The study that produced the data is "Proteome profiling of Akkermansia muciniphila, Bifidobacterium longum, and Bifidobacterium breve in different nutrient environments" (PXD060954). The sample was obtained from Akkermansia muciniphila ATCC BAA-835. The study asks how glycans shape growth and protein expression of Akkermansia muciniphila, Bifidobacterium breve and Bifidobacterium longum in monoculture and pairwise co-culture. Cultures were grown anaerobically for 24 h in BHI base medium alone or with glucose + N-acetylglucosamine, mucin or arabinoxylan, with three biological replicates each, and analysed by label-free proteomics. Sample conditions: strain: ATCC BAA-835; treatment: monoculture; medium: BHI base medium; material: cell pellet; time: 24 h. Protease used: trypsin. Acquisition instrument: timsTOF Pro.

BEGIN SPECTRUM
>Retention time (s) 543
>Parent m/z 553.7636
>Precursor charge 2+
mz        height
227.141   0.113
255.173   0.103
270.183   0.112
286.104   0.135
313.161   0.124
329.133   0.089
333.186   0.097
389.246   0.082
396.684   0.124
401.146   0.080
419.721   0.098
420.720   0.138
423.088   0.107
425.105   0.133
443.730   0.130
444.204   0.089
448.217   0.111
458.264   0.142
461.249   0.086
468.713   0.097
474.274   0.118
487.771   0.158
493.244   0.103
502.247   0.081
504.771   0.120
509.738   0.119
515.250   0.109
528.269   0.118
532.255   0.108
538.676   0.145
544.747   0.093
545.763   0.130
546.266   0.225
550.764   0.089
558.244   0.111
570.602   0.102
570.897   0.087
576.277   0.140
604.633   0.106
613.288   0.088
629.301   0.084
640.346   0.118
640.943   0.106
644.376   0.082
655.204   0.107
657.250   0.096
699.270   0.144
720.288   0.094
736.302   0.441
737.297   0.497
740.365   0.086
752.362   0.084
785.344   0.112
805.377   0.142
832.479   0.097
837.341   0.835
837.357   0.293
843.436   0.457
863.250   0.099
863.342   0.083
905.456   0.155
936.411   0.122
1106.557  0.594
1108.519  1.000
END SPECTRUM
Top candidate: GLVTC(cam)NETGR
Match probability: 80%
Explained peaks: 736.302 = y6; 837.357 = y7; 576.277 = y5; 936.411 = y8; 270.183 = b3; 333.186 = y3; 468.713 = y8^2+